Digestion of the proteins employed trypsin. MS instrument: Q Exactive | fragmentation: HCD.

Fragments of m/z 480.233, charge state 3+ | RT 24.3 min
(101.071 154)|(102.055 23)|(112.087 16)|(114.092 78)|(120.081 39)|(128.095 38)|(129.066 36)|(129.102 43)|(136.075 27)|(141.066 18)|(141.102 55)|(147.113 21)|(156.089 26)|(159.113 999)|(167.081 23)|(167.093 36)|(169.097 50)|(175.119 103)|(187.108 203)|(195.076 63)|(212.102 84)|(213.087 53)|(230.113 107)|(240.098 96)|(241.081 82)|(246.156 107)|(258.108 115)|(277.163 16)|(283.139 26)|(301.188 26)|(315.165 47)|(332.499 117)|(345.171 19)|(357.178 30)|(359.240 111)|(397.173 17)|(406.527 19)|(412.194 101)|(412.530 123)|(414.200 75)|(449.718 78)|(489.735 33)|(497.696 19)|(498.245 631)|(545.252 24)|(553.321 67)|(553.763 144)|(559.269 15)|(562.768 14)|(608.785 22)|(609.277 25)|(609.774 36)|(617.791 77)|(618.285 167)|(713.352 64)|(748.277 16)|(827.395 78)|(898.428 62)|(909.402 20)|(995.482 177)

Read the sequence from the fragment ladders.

From precursor m/z 480.233 and charge 3+, the neutral mass comes to 1437.677 Da.

y series, C-terminal residue first, counted from water plus a proton (19.018):
y1 175.119: +156.101 = R
y2 246.156: +71.037 = A
y3 359.240: +113.084 = L/I
y4 553.321: +194.081 = H(+57.02)
y5 713.352: +160.031 = C(+57.02)
y6 827.395: +114.043 = N
y7 898.428: +71.033 = A
y8 995.482: +97.054 = P
Subtract the last y ion from the whole peptide (MH+): 443.20 = residues left unassigned

b series, N-terminal residue first, counted from a proton (1.007):
b2 187.108: +186.101 = possibly S + V
b3 315.165: +128.057 = Q

Joining the ladders at b 315.165 and y 995.482: 129.04 = E

So far the sequence reads [186.101 Da]QEPANC[Carbamidomethyl]H[Carbamidomethyl]LAR, with masses in place of the unread parts. Mass does not tell L from I, so L stands for either.

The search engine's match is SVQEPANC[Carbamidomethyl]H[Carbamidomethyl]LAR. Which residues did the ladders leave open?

SV accounts for the 186.101 gap (calc. 186.100).
The whole peptide comes to 1437.678 Da, against 1437.677 measured.

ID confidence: highly likely, 90%
Labelled peaks: imm. Q = 101.071 | imm. E = 102.055 | imm. R-NH3 = 112.087 | a_2 = 159.113 | b_2-H2O = 169.097 | y_1 = 175.119 | b_2 = 187.108 | internal QE-CO = 230.113 | internal QE-H2O = 240.098 | y_2 = 246.156 | internal QE = 258.108 | y_4 2+ = 277.163 | internal PAN = 283.139 | b_3 = 315.165 | y_5 2+ = 357.178 | y_3 = 359.240 | y_6 2+ = 414.200 | y_7 2+ = 449.718 | y_8-NH3 2+ = 489.735 | y_8 2+ = 498.245 | y_4 = 553.321 | y_9-H2O 2+ = 553.763 | y_9 2+ = 562.768 | y_10-H2O 2+ = 617.791 | y_10-NH3 2+ = 618.285 | y_5 = 713.352 | y_6 = 827.395 | y_7 = 898.428 | y_8 = 995.482